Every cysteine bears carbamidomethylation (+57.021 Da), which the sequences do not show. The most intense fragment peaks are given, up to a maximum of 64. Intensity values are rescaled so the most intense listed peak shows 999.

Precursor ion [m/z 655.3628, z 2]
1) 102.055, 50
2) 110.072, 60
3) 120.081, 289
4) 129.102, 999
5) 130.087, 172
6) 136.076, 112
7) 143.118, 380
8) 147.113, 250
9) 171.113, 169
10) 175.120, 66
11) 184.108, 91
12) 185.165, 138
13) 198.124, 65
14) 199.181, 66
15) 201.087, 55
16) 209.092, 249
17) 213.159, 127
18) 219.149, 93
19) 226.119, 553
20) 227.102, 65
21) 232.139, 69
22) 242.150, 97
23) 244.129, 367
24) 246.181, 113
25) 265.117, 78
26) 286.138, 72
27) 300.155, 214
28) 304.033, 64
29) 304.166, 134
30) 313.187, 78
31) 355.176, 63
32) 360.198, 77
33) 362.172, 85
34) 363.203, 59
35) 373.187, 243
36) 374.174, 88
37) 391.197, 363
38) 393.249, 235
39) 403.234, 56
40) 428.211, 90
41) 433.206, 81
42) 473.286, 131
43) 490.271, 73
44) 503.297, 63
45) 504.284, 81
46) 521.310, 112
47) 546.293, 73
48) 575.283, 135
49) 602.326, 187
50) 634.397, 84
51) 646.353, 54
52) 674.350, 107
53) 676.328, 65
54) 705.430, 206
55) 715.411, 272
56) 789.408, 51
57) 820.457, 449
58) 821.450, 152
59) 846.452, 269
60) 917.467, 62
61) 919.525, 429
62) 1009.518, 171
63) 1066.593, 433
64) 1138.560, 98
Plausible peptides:
  DKFVDALQFVK 99%
Modified residues: none
Calculated mass: 1308.7078 Da
Error: +2.5 ppm
Bond coverage: 9 of 10
From protein: Beta sliding clamp (dnaN, A0AAI8QI88)
Precursor neutral mass: 1308.711 Da
Order not fixed by the main ion series: D1-K2
Interpreted peaks:
147.113,y1 +K
246.181,y2 +V
393.249,y3 +F
521.310,y4 +Q
634.397,y5 +L
705.430,y6 +A
820.457,y7 +D
919.525,y8 +V
1066.593,y9 +F
244.129,b2 +DK
391.197,b3 +F
490.271,b4 +V
676.328,b6 +DA
789.408,b7 +L
917.467,b8 +Q
129.102,y1-H2O
130.087,y1-NH3
503.297,y4-H2O
504.284,y4-NH3
226.119,b2-H2O
227.102,b2-NH3
373.187,b3-H2O
374.174,b3-NH3
363.203,a3
646.353,prec-H2O(2+)
242.150,internal LQ
286.138,internal VDA
300.155,internal DAL
313.187,internal ALQ
362.172,internal FVD
428.211,internal DALQ
433.206,internal FVDA
120.081,imm(F)

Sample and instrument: Organism: Helicobacter cinaedi CCUG 18818 = ATCC BAA-847. Sample conditions: strain: ATCC BAA-847. Digest: trypsin. Source instrument: Q Exactive HF.